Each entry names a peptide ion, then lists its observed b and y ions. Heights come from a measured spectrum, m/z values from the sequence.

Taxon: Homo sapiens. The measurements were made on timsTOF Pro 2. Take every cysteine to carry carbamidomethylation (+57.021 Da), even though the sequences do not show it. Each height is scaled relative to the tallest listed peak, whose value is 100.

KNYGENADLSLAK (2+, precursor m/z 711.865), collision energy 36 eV
- 418.266 | 61 <y4>;
- 463.230 | 18 <b4>;
- 531.350 | 33 <y5>;
- 706.315 | 88 <b6>;
- 960.500 | 100 <y9>;
- 1017.521 | 35 <y10>;
- 1092.496 | 15 <b10>;
- 1180.584 | 36 <y11>;
- 1205.580 | 15 <b11>;
- 1294.627 | 18 <y12>

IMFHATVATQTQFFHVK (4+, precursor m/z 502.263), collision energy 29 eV
- 383.240 | 86 <y3>;
- 529.259 | 91 <b4>;
- 530.309 | 95 <y4>;
- 568.298 | 14 <y9++>;
- 601.305 | 14 <b11++>;
- 677.377 | 73 <y5>;
- 800.412 | 34 <b7>;
- 906.483 | 100 <y7>;
- 1034.542 | 65 <y8>

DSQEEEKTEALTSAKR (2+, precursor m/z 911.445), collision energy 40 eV
- 331.125 | 87 <b3>;
- 460.167 | 48 <b4>;
- 461.283 | 84 <y4>;
- 562.331 | 90 <y5>;
- 589.210 | 32 <b5>;
- 675.415 | 83 <y6>;
- 718.253 | 40 <b6>;
- 746.452 | 38 <y7>;
- 875.495 | 73 <y8>;
- 976.542 | 59 <y9>;
- 1076.438 | 100 <b9>;
- 1104.637 | 33 <y10>;
- 1233.680 | 36 <y11>;
- 1519.676 | 16 <b14>;
- 1647.771 | 35 <b15>

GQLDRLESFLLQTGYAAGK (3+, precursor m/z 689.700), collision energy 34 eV
- 275.171 | 100 <y3>;
- 346.208 | 31 <y4>;
- 450.233 | 48 <b8++>;
- 509.272 | 12 <y5>;
- 523.767 | 30 <b9++>;
- 566.293 | 48 <y6>;
- 570.299 | 27 <b5>;
- 667.341 | 78 <y7>;
- 683.383 | 53 <b6>;
- 749.401 | 45 <y14++>;
- 795.400 | 26 <y8>;
- 812.426 | 43 <b7>;
- 827.452 | 36 <y15++>;
- 861.446 | 48 <b15++>;
- 884.965 | 76 <y16++>;
- 899.458 | 52 <b8>;
- 908.484 | 12 <y9>;
- 941.507 | 12 <y17++>;
- 1021.568 | 44 <y10>;
- 1046.526 | 27 <b9>;
- 1159.611 | 45 <b10>;
- 1272.695 | 16 <b11>

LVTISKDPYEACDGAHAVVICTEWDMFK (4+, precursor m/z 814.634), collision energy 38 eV
- 294.181 | 26 <y2>;
- 314.207 | 28 <b3>;
- 425.222 | 82 <y3>;
- 509.284 | 44 <b9++>;
- 540.249 | 12 <y4>;
- 726.328 | 33 <y5>;
- 757.445 | 34 <b7>;
- 855.371 | 52 <y6>;
- 879.412 | 26 <b16++>;
- 914.930 | 29 <b17++>;
- 956.418 | 100 <y7>;
- 964.465 | 13 <b18++>;
- 1013.999 | 54 <b19++>;
- 1019.945 | 49 <y17++>;
- 1055.463 | 31 <y18++>;
- 1116.449 | 55 <y8>;
- 1119.984 | 34 <y19++>;
- 1146.604 | 24 <b10>;
- 1217.641 | 44 <b11>;
- 1229.533 | 11 <y9>;
- 1250.042 | 53 <y21++>;
- 1307.556 | 12 <y22++>;
- 1328.601 | 52 <y10>;
- 1416.154 | 28 <b25++>;
- 1427.670 | 91 <y11>;
- 1498.707 | 11 <y12>;
- 1620.757 | 26 <b15>

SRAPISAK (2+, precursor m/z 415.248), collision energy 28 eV
- 305.182 | 100 <y3>;
- 315.178 | 92 <b3>;
- 412.230 | 53 <b4>;
- 525.314 | 47 <b5>;
- 612.346 | 19 <b6>

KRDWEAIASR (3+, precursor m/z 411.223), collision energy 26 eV
- 262.151 | 69 <y2>;
- 333.188 | 49 <y3>;
- 400.230 | 30 <b3>;
- 446.272 | 100 <y4>;
- 517.309 | 13 <y5>;
- 586.310 | 48 <b4>;
- 715.352 | 34 <b5>;
- 786.389 | 30 <b6>

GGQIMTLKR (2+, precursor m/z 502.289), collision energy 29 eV
- 243.109 | 40 <b3>;
- 303.214 | 16 <y2>;
- 356.193 | 27 <b4>;
- 416.298 | 39 <y3>;
- 487.233 | 22 <b5>;
- 517.346 | 58 <y4>;
- 648.386 | 100 <y5>;
- 761.470 | 75 <y6>;
- 889.529 | 23 <y7>;
- 946.550 | 7 <y8>

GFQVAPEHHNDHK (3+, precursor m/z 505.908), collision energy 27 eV
- 284.172 | 67 <y2>;
- 333.156 | 26 <b3>;
- 394.183 | 39 <y6++>;
- 432.224 | 79 <b4>;
- 503.261 | 85 <b5>;
- 507.231 | 100 <y8++>;
- 513.242 | 33 <y4>;
- 542.750 | 98 <y9++>;
- 592.284 | 31 <y10++>;
- 616.776 | 12 <b11++>;
- 650.300 | 44 <y5>;
- 787.359 | 31 <y6>;
- 1013.455 | 51 <y8>;
- 1084.492 | 15 <y9>;
- 1232.544 | 51 <b11>

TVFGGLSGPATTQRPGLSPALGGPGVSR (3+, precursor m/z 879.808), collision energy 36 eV
- 201.123 | 24 <b2>;
- 315.172 | 100 <y7++>;
- 348.192 | 30 <b3>;
- 405.213 | 12 <b4>;
- 462.235 | 63 <b5>;
- 575.319 | 68 <b6>;
- 629.337 | 61 <y7>;
- 710.905 | 58 <y15++>;
- 719.372 | 37 <b8>;
- 764.399 | 85 <b16++>;
- 774.934 | 15 <y16++>;
- 887.462 | 12 <b10>;
- 960.026 | 50 <y20++>;
- 988.510 | 61 <b11>;
- 988.537 | 13 <y21++>;
- 1032.053 | 58 <y22++>;
- 1145.617 | 45 <y25++>;
- 1219.151 | 31 <y26++>;
- 1373.717 | 14 <b14>

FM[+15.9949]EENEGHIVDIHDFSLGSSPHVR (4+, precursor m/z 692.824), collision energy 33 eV
- 424.154 | 84 <b3>;
- 508.299 | 33 <y4>;
- 595.331 | 64 <y5>;
- 659.274 | 23 <b11++>;
- 682.363 | 100 <y6>;
- 726.373 | 38 <y13++>;
- 739.385 | 39 <y7>;
- 852.469 | 29 <y8>;
- 939.501 | 17 <y9>;
- 1201.596 | 41 <y11>;
- 1338.655 | 58 <y12>

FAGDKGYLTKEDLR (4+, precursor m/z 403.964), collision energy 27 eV
- 288.203 | 71 <y2>;
- 532.273 | 74 <y4>;
- 547.796 | 100 <y9++>;
- 576.278 | 30 <b6>;
- 611.843 | 13 <y10++>;
- 660.367 | 14 <y5>;
- 761.415 | 31 <y6>;
- 874.499 | 18 <y7>;
- 1094.584 | 32 <y9>

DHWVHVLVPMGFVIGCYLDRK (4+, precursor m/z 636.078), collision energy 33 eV
- 387.688 | 78 <b6++>;
- 531.325 | 49 <y4>;
- 607.811 | 49 <b10++>;
- 854.419 | 40 <y6>;
- 887.452 | 18 <b7>;
- 911.440 | 70 <y7>;
- 986.521 | 36 <b8>;
- 1024.524 | 100 <y8>;
- 1123.593 | 27 <y9>;
- 1271.635 | 15 <b11>

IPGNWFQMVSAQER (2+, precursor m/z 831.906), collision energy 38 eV
- 382.208 | 50 <b4>;
- 432.220 | 56 <y3>;
- 503.257 | 78 <y4>;
- 568.288 | 34 <b5>;
- 590.289 | 60 <y5>;
- 689.358 | 41 <y6>;
- 715.356 | 100 <b6>;
- 820.398 | 32 <y7>;
- 843.415 | 10 <b7>;
- 948.457 | 59 <y8>;
- 1073.524 | 9 <b9>;
- 1095.525 | 59 <y9>;
- 1281.604 | 34 <y10>;
- 1452.669 | 36 <y12>;
- 1549.722 | 9 <y13>